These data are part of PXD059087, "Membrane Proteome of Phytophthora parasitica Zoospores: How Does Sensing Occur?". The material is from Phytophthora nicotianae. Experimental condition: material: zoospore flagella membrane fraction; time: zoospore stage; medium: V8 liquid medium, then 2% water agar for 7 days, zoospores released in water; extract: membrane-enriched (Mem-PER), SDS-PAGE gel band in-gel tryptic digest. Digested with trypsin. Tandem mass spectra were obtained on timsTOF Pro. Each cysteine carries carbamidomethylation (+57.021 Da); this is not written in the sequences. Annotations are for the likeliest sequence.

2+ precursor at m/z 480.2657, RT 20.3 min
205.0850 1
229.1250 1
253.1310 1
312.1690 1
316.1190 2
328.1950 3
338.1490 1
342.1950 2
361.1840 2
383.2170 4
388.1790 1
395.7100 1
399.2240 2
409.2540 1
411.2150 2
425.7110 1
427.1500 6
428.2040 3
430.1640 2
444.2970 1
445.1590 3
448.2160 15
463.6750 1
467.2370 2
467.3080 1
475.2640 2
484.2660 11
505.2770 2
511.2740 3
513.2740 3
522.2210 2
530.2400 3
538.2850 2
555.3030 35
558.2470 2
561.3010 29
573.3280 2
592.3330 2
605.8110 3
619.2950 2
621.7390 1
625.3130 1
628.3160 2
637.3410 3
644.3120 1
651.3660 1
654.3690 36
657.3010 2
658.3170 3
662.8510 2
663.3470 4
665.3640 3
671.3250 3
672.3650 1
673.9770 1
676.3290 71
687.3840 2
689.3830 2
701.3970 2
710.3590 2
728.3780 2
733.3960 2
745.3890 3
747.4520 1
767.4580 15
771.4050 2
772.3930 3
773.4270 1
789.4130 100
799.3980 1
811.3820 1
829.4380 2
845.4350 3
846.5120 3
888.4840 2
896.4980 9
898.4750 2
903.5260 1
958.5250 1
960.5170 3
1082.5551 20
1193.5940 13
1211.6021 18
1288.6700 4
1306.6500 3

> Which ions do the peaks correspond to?
361.18,y3
448.22,y4
561.30,y5
676.33,y6
789.41,y7
888.48,y8
399.22,b4
658.32,y6-H2O
771.41,y7-H2O
772.39,y7-NH3

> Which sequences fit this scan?
1. AVLDLSADR (99%)

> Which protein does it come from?
Ribonucleoside-diphosphate reductase (AM587_10005292, A0A0W8CR00), residues 690 to 698; number of other genes with the same peptide: 1.